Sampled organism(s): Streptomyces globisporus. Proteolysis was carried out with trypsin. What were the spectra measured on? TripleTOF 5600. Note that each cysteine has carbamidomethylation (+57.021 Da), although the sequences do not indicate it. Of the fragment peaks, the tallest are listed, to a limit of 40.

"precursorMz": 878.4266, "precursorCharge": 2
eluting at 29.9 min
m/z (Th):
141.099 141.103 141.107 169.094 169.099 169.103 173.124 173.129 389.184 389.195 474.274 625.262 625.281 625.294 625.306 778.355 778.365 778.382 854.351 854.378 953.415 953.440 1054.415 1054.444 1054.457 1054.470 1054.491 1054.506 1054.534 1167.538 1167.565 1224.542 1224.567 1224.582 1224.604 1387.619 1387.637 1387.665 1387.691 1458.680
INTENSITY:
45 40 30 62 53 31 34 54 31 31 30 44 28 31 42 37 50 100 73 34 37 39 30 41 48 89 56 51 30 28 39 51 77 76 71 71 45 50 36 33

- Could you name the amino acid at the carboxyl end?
  Lysine (K).

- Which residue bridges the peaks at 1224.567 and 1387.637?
  The gap amounts to 163.070; the matching residue is tyrosine (Y) at residue mass 163.063.

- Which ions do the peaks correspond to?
  173.129  a2
389.184  int. PAYG
625.281  y5
778.365  y14^2
854.351  y7
953.415  y8
1054.470  y9
1167.565  y10
1224.567  y11
1387.637  y12
1458.680  y13

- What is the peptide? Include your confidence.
  1. SLPAYGITVNDGYEEK (99%)

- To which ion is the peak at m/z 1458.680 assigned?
  m/z: 1458.680 | Ion: y13 | Description: the last 13 residues (AYGITVNDGYEEK), charge 1+

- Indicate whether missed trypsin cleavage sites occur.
  No, none.

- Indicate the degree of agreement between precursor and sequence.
  Theory gives m/z 878.4254; the error is then +1.3 ppm.

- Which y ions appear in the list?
  y5, y7, y8, y9, y10, y11, y12, y13 and y14.